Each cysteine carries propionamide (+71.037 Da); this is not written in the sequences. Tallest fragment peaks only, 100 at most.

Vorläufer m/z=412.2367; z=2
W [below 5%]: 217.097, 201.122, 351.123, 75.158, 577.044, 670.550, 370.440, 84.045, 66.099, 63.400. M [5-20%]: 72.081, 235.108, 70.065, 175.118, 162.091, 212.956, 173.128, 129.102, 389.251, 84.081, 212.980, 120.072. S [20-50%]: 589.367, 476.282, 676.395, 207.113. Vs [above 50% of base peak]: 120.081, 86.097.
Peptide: FSLSTLR
Conf.: confident
Other candidates: nothing close
Formula: C37H62N10O11
Precursor mass error: -1.3 ppm
Matched intensity: 76%
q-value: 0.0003
Precursor neutral mass: 822.459 Da
Assigned peaks: y1 at 175.118; y3 at 389.251; y4 at 476.282; y5 at 589.367; y6 at 676.395; b2 at 235.108; b2-H2O at 217.097; a2 at 207.113; SL-CO internal at 173.128; SL internal at 201.122; imm(L/I) at 86.097; imm(F) at 120.081

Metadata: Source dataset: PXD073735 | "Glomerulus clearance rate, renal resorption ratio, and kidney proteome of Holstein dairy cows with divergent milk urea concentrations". The material is from Bos taurus. Conditions of this sample: strain: German Holstein; material: kidney cortex and medulla; medium: total mixed ration, 15% crude protein. Digestion enzyme: trypsin. The instrument was Q Exactive HF.